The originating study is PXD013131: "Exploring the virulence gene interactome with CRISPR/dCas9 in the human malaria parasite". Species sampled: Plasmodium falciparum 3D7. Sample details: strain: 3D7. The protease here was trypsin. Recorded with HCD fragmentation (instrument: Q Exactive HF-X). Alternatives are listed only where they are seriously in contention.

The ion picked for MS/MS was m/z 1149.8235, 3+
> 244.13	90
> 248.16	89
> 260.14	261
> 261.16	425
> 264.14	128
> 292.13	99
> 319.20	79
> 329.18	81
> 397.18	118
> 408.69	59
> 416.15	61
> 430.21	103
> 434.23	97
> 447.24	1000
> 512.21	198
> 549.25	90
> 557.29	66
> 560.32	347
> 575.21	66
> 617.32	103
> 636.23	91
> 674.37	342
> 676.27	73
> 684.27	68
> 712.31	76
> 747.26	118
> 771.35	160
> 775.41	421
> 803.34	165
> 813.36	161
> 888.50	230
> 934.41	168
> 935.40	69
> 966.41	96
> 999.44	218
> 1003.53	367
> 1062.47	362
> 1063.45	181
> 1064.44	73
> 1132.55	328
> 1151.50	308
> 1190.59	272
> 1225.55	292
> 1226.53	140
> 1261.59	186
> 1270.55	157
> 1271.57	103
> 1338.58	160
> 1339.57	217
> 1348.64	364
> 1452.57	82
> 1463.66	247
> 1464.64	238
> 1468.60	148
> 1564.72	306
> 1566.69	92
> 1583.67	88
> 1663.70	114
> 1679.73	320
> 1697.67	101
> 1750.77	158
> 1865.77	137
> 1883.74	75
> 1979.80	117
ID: MKPNANDYQYNENDADTDSEEDLTNIWNK (prob. 99%)
Calculated mass: 3446.4481 Da
Bond coverage: 21 of 28
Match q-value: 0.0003
Protein match: Transmembrane emp24 domain-containing protein, putative (PF3D7_0422100, Q8IFP5)
Order taken from the database: M1-K2, P3-D7, N13-D14, N28-K29
Fragment matches: 244.13 [y2-NH3], 260.14 [b2], 261.16 [y2], 264.14 [int(YQ-CO)], 292.13 [int(YQ)], 329.18 [int(LTN)], 397.18 [int(PNAN)], 430.21 [y3-NH3], 447.24 [y3], 512.21 [int(PNAND)], 560.32 [y4], 674.37 [y5], 771.35 [b7], 775.41 [y6], 888.50 [y7], 934.41 [b8], 1003.53 [y8], 1062.47 [b9], 1063.45 [y27+++], 1132.55 [y9], 1225.55 [b10], 1261.59 [y10], 1339.57 [b11], 1348.64 [y11], 1463.66 [y12], 1468.60 [b12], 1564.72 [y13], 1679.73 [y14], 1697.67 [b14], 1750.77 [y15], 1865.77 [b16-H2O], 1883.74 [b16]